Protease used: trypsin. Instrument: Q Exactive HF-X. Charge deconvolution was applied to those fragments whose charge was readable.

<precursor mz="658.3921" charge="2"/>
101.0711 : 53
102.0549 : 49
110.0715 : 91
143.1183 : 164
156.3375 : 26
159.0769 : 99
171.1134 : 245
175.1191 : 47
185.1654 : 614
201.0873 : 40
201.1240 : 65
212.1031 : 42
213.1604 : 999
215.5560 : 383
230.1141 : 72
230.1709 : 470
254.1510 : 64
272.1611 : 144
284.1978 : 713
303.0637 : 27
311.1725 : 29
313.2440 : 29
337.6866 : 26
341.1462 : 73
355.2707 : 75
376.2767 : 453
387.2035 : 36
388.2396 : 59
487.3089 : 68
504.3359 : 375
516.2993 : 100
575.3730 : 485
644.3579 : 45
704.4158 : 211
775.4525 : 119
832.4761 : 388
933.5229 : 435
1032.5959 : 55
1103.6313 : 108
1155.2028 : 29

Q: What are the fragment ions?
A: 376.2767 = y1 | 504.3359 = y2 | 575.3730 = y3 | 704.4158 = y4 | 775.4525 = y5 | 832.4761 = y6 | 933.5229 = y7 | 1032.5959 = y8 | 1103.6313 = y9 | 213.1604 = b2 | 284.1978 = b3 | 487.3089 = y2-NH3 | 185.1654 = a2 | 143.1183 = int VA-CO | 159.0769 = int TG | 171.1134 = int VA | 201.0873 = int AE | 201.1240 = int VT | 212.1031 = int TGA-H2O | 230.1141 = int TGA | 254.1510 = int AVT-H2O | 272.1611 = int AVT | 101.0711 = Q immonium | 102.0549 = E immonium | 230.1709 = cleaved tag

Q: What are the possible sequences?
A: IVAVTGAEAQK[+229.1629] (very high)

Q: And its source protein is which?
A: Alanine--tRNA ligase, cytoplasmic (AARS1, P49588), residues 752 to 762.

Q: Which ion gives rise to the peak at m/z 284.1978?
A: For m/z 284.1978, the assignment is b3: the first 3 residues (IVA), charge 1+.